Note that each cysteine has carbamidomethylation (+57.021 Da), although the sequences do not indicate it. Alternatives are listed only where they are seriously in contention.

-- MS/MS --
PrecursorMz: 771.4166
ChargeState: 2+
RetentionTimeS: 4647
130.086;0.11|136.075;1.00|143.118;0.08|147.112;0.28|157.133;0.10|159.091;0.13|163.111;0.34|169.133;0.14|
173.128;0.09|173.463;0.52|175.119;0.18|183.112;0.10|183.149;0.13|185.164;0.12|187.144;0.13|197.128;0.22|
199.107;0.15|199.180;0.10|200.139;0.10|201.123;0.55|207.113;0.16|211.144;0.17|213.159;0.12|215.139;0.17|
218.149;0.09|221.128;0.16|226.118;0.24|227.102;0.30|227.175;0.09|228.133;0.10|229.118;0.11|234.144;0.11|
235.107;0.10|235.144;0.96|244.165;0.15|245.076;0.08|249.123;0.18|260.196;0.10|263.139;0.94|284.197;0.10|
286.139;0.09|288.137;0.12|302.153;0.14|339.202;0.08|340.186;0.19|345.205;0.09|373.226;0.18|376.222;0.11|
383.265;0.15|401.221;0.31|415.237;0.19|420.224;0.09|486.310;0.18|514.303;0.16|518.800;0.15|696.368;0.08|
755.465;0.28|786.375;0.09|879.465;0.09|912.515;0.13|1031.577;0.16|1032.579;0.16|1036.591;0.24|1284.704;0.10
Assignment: YVFTPEIFDVLAK (fairly confident, 90%)
Modified residues: none
Elemental formula: C76H112N14O20
Mass error: +0.6 ppm
Share of listed intensity explained: 37%
Precursor neutral mass: 1540.819 Da
Labelled peaks: 147.112 y1 | 218.149 y2 | 1031.577 y9 | 263.139 b2 | 130.086 y1-NH3 | 200.139 y2-H2O | 201.123 y2-NH3 | 235.144 a2 | 284.197 internal VLA | 340.186 internal PEI | 136.075 Imm-Y | 1032.579 y9 isotope

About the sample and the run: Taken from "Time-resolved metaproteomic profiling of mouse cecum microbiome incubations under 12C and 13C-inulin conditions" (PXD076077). Proteolytic enzyme: trypsin. Note that the data were acquired on Orbitrap Fusion with HCD fragmentation.